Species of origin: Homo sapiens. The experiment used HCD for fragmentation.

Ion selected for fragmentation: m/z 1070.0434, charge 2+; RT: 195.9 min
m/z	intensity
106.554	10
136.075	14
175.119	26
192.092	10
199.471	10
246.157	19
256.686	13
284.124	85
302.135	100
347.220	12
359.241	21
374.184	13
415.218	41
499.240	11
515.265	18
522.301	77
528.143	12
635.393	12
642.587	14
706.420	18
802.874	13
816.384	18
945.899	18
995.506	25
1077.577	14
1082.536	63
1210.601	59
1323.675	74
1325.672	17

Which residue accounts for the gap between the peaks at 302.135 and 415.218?
gap=113.083; residue=leucine or isoleucine (L/I); residue mass=113.084

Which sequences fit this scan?
DSVIMGNVLQSSSDAIYLAR
Estimated probability: 99%

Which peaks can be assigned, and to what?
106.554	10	unknown
136.075	14	immonium Y
175.119	26	y1
192.092	10	unknown
199.471	10	unknown
246.157	19	y2
256.686	13	unknown
284.124	85	b3-H2O
302.135	100	b3
347.220	12	unknown
359.241	21	y3
374.184	13	unknown
415.218	41	b4
499.240	11	unknown
515.265	18	unknown
522.301	77	y4
528.143	12	unknown
635.393	12	y5
642.587	14	unknown
706.420	18	y6
802.874	13	unknown
816.384	18	b8
945.899	18	unknown
995.506	25	y9
1077.577	14	unknown
1082.536	63	y10
1210.601	59	y11
1323.675	74	y12
1325.672	17	unknown

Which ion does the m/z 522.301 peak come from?
Assignment for m/z 522.301: y4, i.e. the last 4 residues (YLAR), charge 1+.